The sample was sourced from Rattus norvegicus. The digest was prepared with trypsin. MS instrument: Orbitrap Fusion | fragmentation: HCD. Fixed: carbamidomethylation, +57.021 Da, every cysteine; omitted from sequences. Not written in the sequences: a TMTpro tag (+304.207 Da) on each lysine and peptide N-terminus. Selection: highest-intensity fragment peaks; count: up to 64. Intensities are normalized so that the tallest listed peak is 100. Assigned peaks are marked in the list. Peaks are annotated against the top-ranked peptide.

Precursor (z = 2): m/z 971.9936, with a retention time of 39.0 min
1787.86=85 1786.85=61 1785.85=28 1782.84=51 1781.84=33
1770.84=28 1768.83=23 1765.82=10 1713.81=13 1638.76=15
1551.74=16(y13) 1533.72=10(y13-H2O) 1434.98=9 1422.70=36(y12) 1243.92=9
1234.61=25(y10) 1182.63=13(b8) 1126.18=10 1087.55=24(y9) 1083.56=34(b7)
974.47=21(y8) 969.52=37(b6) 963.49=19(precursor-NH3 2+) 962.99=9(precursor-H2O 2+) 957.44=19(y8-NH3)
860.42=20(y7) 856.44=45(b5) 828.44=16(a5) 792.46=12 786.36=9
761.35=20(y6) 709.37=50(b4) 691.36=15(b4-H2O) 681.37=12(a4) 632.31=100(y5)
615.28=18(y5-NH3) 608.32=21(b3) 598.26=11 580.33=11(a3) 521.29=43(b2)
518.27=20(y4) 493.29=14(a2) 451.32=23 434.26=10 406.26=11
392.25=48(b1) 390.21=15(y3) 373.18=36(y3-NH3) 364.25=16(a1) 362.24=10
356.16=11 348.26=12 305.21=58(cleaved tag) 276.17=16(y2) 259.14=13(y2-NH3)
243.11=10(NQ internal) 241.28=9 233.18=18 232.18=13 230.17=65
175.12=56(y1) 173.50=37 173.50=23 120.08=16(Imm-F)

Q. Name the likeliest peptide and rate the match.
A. SESTFLNVENQNTR [very strong]

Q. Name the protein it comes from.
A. Protocadherin-19 (Pcdh19, A0A0G2K8I5), residues 828 to 841.

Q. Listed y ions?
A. y1, y2, y3, y4, y5, y6, y7, y8, y9, y10, y12 and y13.

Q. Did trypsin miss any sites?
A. No.

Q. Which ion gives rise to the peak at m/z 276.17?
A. m/z 276.17 is identified as y2, representing the last 2 residues (TR), charge 1+.